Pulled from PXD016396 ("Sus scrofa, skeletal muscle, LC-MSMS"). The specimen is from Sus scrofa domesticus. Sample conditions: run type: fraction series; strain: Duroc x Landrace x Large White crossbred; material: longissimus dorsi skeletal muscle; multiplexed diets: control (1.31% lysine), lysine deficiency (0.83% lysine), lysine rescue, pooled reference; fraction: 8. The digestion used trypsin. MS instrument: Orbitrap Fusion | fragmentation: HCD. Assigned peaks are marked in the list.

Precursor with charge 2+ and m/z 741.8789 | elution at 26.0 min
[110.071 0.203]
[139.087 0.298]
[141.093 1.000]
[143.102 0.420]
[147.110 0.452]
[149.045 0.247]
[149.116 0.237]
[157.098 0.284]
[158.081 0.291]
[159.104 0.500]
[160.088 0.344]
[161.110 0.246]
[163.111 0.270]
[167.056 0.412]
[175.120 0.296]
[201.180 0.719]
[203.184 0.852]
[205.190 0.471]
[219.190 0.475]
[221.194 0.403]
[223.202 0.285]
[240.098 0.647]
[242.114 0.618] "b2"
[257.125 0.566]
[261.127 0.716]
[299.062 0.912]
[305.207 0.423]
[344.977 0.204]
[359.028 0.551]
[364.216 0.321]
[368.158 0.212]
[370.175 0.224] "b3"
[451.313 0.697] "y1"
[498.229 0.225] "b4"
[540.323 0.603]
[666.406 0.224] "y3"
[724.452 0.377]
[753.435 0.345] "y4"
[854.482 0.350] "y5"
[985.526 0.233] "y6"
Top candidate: (+42.01)-AQQQMTSSQK(+304.21)
Conf.: confident
Molecular formula: C53[13C]7H103N18[15N]O22S | Calculated mass: 1481.7451 Da | Precursor error: -1.2 ppm | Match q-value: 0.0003 | Source protein: E2 ubiquitin-conjugating enzyme (UBE2R2, A0A8D1N4T0) | Taxon: Sus scrofa | Neutral mass: 1481.743 Da